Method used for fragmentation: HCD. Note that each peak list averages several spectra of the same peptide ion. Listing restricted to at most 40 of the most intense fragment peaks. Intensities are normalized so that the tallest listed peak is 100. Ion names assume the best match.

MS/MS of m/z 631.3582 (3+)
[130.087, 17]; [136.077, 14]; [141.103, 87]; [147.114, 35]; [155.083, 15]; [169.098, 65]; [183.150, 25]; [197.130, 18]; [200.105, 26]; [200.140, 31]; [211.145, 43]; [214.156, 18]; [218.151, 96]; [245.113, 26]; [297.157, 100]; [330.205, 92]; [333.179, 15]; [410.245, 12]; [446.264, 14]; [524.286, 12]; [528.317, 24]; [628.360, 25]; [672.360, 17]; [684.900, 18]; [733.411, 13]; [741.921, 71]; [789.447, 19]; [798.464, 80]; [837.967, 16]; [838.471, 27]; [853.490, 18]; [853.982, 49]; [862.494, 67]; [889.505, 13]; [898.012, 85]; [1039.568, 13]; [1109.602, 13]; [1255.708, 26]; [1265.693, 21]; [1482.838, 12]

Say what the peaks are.
147.114: y1, 218.151: y2, 333.179: y3, 446.264: y4, 672.360: y6, 528.317: y9^2, 1255.708: y11, 628.360: y11^2, 684.900: y12^2, 1482.838: y13, 741.921: y13^2, 798.464: y14^2, 862.494: y15^2, 898.012: y16^2, 169.098: b2, 297.157: b3, 410.245: b4, 524.286: b5, 837.967: b15^2, 130.087: y1-NH3, 200.140: y2-H2O, 733.411: y13-NH3^2, 853.490: y15-H2O^2, 853.982: y15-NH3^2, 889.505: y16-NH3^2, 141.103: a2, 200.105: internal AQ, 838.471: b15^2+i

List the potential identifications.
  PAQINIAEVRKPELDAK, very strong